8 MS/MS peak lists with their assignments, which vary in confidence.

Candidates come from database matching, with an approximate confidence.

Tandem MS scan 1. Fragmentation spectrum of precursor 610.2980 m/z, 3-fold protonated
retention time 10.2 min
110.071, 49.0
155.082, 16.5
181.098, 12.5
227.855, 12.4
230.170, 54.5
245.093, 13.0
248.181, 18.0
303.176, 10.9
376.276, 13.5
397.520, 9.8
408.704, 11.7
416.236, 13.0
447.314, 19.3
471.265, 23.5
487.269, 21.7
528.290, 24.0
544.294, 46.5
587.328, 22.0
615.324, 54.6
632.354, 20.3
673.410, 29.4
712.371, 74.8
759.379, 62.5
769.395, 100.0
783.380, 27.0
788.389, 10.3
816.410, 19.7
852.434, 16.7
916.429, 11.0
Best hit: not identified

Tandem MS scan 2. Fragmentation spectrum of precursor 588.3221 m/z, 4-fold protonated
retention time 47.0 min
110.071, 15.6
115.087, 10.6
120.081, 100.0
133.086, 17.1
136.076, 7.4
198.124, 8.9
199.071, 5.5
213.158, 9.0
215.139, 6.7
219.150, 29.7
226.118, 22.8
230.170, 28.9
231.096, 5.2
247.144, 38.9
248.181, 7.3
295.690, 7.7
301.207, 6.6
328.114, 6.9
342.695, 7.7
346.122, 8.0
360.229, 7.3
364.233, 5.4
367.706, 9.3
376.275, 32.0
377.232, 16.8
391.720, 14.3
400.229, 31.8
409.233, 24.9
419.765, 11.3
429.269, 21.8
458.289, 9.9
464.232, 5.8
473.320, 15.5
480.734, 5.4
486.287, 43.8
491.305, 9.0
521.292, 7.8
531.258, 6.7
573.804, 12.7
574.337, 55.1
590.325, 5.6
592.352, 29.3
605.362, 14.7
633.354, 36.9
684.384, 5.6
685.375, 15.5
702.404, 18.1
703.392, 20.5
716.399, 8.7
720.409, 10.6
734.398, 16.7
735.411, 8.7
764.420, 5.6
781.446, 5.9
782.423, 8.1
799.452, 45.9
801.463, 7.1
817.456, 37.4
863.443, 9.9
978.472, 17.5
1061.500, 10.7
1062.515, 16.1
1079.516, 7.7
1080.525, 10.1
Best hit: none found

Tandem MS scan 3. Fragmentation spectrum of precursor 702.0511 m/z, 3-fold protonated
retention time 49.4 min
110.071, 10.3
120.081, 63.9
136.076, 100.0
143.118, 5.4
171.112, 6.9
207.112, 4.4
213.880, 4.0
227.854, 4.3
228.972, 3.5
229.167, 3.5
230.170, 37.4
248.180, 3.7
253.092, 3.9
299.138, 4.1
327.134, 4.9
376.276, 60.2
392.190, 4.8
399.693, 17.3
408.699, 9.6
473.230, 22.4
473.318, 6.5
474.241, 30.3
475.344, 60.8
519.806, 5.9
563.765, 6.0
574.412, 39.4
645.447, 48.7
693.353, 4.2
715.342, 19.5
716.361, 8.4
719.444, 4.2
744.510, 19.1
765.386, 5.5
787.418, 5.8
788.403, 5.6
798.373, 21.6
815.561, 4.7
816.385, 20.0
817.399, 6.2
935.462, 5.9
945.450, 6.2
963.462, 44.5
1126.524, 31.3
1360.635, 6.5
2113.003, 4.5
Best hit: [+229.1629]-EDP[+15.9949]QTFYYAVAVVK[+229.1629] - 0.75
Assignments: y1 (376.276); y2 (475.344); y3 (574.412); y4 (645.447); y5 (744.510); y6 (815.561); b2 (474.241); b4 (715.342); b5 (816.385); b6 (963.462); b7 (1126.524); b9 (1360.635); b5-H2O (798.373); b6-H2O (945.450); a5 (788.403); a6 (935.462); internal-AV-CO (143.118); internal-AV (171.112); internal-YY-CO (299.138); internal-YY (327.134); immonium F (120.081); immonium Y (136.076); cleaved tag (230.170)

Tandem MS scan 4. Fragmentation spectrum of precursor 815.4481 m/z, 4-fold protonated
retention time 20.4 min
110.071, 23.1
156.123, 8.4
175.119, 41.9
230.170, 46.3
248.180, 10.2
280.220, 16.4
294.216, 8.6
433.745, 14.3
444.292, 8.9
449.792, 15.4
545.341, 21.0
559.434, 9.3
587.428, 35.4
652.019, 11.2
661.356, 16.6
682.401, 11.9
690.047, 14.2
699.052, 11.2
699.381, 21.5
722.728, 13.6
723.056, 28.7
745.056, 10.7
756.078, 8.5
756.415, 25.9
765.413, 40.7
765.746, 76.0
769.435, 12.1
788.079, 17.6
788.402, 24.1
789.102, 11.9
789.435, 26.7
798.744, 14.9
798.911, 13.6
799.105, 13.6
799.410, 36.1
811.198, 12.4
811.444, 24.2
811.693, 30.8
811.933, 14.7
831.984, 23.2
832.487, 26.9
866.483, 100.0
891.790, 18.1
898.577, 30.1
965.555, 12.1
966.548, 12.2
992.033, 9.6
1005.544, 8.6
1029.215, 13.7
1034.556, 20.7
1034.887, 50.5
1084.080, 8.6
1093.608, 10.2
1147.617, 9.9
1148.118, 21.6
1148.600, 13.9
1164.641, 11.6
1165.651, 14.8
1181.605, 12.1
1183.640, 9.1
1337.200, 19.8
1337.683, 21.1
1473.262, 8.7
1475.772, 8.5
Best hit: no confident match

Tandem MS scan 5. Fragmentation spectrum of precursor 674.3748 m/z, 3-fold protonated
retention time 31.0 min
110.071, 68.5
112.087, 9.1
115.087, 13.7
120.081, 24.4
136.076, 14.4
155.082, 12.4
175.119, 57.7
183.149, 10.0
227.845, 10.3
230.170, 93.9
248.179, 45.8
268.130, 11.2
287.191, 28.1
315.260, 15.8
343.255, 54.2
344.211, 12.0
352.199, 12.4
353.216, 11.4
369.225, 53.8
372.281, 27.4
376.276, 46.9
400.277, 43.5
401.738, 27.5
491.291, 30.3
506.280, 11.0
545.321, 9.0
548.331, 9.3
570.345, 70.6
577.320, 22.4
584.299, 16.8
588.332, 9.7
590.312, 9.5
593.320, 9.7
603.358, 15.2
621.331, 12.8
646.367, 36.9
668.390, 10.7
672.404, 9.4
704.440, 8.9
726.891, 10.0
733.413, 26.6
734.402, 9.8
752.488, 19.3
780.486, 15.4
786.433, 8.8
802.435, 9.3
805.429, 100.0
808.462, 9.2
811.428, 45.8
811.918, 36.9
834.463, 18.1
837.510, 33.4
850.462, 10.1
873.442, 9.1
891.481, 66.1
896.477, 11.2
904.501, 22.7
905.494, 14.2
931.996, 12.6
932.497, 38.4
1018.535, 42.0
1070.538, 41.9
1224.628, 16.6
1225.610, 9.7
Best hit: [+229.1629]-GLP[+15.9949]GPLGPP[+15.9949]GDRGPIGFR - 0.75
Assignments: y1 (175.119); y6 (646.367); y7++ (401.738); y12++ (621.331); y16++ (811.428); b1 (287.191); b2 (400.277); b4 (570.345); b6 (780.486); b7 (837.510); b16++ (850.462); y10-NH3 (1070.538); y11-NH3++ (584.299); y12-NH3 (1224.628); a2 (372.281); a6 (752.488); internal-P[+15.9949]GP (268.130); immonium R-NH3 (112.087); immonium F (120.081); cleaved tag (230.170)

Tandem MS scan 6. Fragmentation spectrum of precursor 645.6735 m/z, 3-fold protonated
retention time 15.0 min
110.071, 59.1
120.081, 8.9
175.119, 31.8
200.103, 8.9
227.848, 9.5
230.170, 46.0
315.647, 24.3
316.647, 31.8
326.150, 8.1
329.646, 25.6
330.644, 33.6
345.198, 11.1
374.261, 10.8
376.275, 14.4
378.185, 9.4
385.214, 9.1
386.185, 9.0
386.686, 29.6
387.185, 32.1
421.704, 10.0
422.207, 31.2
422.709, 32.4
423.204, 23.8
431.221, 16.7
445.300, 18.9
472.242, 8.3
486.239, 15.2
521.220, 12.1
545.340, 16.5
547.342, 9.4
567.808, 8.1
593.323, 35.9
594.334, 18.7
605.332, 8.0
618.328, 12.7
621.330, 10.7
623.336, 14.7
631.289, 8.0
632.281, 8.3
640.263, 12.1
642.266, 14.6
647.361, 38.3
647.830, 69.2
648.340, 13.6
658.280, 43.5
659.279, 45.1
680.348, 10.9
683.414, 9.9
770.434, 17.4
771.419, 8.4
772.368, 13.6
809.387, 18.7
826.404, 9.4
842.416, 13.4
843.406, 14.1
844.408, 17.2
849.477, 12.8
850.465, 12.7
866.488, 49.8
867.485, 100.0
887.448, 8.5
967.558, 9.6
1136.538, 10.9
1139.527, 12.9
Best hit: [+229.1629]-DC[+57.0215]H[+15.9949]LAQVPSHTVVAR - 0.65
Assignments: y1 (175.119); y5 (545.340); y7++ (385.214); y8 (866.488); b1 (345.198); b3 (658.280); b3++ (329.646); b4++ (386.185); b5 (842.416); b5++ (421.704); b3-H2O (640.263); internal-PSHTVV (621.330); immonium H (110.071); cleaved tag (230.170)

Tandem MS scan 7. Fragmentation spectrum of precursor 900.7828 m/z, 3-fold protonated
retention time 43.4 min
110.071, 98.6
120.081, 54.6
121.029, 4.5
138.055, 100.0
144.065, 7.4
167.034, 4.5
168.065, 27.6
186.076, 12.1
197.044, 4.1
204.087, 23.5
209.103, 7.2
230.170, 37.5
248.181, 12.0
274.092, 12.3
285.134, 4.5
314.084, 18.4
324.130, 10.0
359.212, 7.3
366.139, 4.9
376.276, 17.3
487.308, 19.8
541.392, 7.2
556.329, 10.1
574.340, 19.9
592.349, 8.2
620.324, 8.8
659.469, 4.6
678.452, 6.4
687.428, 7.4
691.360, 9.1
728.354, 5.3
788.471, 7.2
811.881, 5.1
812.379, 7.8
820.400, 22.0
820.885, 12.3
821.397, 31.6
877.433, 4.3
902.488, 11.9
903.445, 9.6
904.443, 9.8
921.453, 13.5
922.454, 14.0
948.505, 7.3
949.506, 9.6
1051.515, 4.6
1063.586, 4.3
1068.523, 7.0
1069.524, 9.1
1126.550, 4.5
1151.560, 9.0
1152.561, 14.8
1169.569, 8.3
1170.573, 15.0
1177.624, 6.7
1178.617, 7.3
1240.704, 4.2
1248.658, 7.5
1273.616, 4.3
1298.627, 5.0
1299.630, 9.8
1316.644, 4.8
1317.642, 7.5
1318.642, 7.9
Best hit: [+229.1629]-EFNAETFTFHADIC[+57.0215]TLSE[-18.0106]K[+229.1629] - 0.80; else [+229.1629]-EFNAETFTFHADIC[+57.0215]TLS[-18.0106]EK[+229.1629] - 0.10
Source protein: Albumin (ALB, P02768); Residues: 525-543
Assignments for the leading candidate: y1 (376.276); y2 (487.308); y3 (574.340); y4 (687.428); y5 (788.471); y6 (948.505); b1 (359.212); b3 (620.324); b4 (691.360); b5 (820.400); b6 (921.453); b7 (1068.523); b8 (1169.569); b9 (1316.644); y3-H2O (556.329); b6-H2O (903.445); b8-H2O (1151.560); b9-H2O (1298.627); internal-HA (209.103); internal-FH (285.134); internal-HAD (324.130); immonium H (110.071); immonium F (120.081); cleaved tag (230.170); b6-H2O M+1 (904.443); b6 M+1 (922.454); b7 M+1 (1069.524); b9 M+1 (1317.642); b9 M+2 (1318.642)

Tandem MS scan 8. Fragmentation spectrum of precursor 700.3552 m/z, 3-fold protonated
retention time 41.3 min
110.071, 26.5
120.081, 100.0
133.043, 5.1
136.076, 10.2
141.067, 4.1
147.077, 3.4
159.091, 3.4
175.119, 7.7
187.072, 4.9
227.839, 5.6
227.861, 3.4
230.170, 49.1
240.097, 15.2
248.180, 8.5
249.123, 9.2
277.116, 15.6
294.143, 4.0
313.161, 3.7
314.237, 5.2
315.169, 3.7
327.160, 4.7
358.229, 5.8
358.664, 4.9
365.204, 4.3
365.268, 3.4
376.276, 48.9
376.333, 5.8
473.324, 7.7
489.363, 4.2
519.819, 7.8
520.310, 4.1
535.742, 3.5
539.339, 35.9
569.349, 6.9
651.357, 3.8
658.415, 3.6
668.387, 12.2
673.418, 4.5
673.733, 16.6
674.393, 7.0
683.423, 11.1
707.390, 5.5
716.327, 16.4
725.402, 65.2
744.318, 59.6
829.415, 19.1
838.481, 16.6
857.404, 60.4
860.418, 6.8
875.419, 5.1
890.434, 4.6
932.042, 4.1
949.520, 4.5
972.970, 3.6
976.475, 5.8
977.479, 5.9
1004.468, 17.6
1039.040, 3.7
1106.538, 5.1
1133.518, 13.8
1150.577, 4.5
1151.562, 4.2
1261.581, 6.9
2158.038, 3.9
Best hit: [+229.1629]-QN[-17.0265]C[+57.0215]ELFEQLGEYK[+229.1629] - 0.70
Assignments: y1 (376.276); y2 (539.339); y3 (668.387); y4 (725.402); y5 (838.481); b1 (358.229); b4 (744.318); b5 (857.404); b6 (1004.468); b7 (1133.518); b8 (1261.581); y3-NH3 (651.357); y4-H2O (707.390); y6-NH3 (949.520); a4 (716.327); a6 (976.475); internal-GE (187.072); internal-FE-CO (249.123); internal-FE (277.116); immonium F (120.081); immonium C(cam) (133.043); immonium Y (136.076); cleaved tag (230.170); a6 M+1 (977.479)

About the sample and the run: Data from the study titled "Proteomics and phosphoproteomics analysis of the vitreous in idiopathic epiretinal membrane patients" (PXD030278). In terms of species, the sample is from Homo sapiens. The enzyme used for digestion was trypsin. Instrument: Orbitrap Exploris 480 (fragmentation by HCD).